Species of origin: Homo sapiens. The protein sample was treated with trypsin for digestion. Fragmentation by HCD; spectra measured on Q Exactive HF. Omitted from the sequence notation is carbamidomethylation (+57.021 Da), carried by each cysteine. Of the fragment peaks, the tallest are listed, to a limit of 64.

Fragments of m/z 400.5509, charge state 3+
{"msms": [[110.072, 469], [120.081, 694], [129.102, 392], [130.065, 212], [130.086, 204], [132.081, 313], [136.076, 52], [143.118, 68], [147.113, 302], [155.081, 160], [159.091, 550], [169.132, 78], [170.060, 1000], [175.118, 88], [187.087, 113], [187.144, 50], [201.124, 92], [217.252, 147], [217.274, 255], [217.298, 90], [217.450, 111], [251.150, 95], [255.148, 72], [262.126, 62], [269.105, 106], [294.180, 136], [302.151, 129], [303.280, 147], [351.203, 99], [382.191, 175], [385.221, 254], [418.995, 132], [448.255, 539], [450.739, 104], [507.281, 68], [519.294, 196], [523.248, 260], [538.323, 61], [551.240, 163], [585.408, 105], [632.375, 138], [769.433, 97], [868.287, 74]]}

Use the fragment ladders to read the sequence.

A neutral mass of 1198.631 Da follows from the precursor at m/z 400.5509 with charge 3+.

For the y series, read from the C-terminus and start from water plus a proton (19.018):
y1 147.113: +128.095 = K
y2 294.180: +147.067 = F
y3 351.203: +57.023 = G
y4 448.255: +97.052 = P
y5 519.294: +71.039 = A
y6 632.375: +113.081 = L/I
y7 769.433: +137.058 = H
Delta mass, final y ion to intact peptide (MH+): 430.21 = an unresolved gap

Result: [430.21 Da]HLAPGFK, incomplete where a mass is shown. L is written for L/I.

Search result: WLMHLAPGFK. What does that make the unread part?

The gap of 430.21 is WLM, calculated 430.204.
Calculated mass 1198.632 Da; observed 1198.631 Da.

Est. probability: 99%
Annotated peaks:
147.113,y1+
294.180,y2+
351.203,y3+
448.255,y4+
519.294,y5+
632.375,y6+
769.433,y7+
385.221,y7++
450.739,y8++
507.281,y9++
129.102,y1-H2O+
130.086,y1-NH3+
155.081,internal PG
251.150,internal HL
269.105,internal MH
302.151,internal PGF
382.191,internal LMH
110.072,imm(H)
120.081,imm(F)
159.091,imm(W)